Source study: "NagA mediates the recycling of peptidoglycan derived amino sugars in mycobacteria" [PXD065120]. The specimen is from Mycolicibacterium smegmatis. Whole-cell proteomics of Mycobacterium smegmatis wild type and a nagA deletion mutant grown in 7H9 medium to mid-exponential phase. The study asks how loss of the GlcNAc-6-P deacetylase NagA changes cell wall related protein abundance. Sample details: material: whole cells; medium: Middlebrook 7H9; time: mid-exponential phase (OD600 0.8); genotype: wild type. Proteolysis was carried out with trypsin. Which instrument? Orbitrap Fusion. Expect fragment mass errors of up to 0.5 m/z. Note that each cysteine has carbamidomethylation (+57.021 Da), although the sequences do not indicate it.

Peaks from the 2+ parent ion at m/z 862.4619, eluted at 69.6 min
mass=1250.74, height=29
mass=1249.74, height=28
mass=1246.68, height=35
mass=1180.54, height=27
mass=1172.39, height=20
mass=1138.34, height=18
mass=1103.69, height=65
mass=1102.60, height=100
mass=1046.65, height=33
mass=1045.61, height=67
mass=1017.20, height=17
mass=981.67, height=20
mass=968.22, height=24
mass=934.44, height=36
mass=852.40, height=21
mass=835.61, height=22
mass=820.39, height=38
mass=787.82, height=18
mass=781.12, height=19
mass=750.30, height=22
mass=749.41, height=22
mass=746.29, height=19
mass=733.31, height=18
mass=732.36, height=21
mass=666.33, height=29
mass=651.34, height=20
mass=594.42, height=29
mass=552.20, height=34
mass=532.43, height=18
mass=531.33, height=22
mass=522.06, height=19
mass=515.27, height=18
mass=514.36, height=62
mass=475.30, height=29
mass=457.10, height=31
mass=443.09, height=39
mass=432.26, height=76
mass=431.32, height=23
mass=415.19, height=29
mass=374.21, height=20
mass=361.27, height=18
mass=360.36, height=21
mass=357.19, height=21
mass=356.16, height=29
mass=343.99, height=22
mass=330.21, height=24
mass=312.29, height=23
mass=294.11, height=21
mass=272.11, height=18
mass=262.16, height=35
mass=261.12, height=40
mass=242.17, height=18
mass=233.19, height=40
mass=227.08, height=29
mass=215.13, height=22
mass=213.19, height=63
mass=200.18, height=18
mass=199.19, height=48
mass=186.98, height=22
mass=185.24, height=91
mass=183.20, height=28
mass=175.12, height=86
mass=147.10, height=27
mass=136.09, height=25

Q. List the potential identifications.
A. YPLTFGPSPIHPLER
ID confidence: very high
Alternative assignments: none

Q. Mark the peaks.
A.
y1 175.12
a2 233.19
b2 261.12
b3-H2O 356.16
b3 374.21
y7(2+) 431.32
b4 475.30
y4 514.36
y4 isotope 515.27
y10(2+) 552.20
a5 594.42
y5 651.34
y13(2+) 732.36
y14(2+) 781.12
y9 1045.61
y9 isotope 1046.65
y10 1102.60
y10 isotope 1103.69
y11 1249.74

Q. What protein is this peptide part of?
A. 1-aminocyclopropane-1-carboxylate deaminase (MSMEG_6740, A0R710), residues 9 to 23.

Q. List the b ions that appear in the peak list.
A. b2, b3 and b4.

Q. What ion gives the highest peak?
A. At m/z 1102.60 the ion is y10, which denotes the last 10 residues (GPSPIHPLER), charge 1+.